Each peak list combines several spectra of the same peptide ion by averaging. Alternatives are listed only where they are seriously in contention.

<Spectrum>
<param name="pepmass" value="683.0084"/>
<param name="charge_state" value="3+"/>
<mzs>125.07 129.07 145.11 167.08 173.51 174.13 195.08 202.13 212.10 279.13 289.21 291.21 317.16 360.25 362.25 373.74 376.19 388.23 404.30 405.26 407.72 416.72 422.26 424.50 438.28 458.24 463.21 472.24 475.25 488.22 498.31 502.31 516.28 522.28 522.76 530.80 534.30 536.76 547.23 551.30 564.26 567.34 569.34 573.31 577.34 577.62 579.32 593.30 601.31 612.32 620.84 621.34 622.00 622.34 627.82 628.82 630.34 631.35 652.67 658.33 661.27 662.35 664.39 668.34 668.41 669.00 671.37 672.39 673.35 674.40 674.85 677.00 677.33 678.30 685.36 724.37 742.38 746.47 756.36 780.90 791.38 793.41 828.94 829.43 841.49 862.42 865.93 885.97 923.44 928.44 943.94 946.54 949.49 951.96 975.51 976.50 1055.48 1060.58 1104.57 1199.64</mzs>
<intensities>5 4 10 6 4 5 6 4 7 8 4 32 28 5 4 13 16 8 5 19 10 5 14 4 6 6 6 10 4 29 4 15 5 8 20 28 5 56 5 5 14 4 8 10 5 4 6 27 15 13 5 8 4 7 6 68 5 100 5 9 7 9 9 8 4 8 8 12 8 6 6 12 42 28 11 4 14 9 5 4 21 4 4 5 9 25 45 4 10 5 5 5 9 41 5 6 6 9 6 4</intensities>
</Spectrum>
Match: (itraq4)-GDGNIGREEIALNTC(cam)QR [very strong, 99%]
Modifications: an iTRAQ 4-plex tag on the N-terminus and carbamidomethylation on C15; Chemical formula: C79[13C]3H139N28[15N]O30S; Calculated monoisotopic mass: 2046.0034 Da; Matched intensity: 46%; Backbone bonds with an ion: 13 of 16
Explained peaks: y3 (463.21); y4 (564.26); y5 (678.30); y6 (791.38); y7 (862.42); y8 (975.51); y15++ (865.93); y15+++ (577.62); y16++ (923.44); b1 (202.13); b2 (317.16); b4 (488.22); b5 (601.31); b6 (658.33); b7++ (407.72); b8++ (472.24); b9++ (536.76); b10++ (593.30); b11++ (628.82); b12++ (685.36); b13++ (742.38); y4-NH3 (547.23); y5-NH3 (661.27); b9-NH3 (1055.48); b16-NH3++ (928.44); a1 (174.13); a5 (573.31); a6 (630.34); prec-H2O+++ (677.00); prec-NH3+++ (677.33); cleaved tag (145.11); y8 iso1 (976.50)

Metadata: Biological source: Plasmodium falciparum. Spectra were acquired by HCD fragmentation.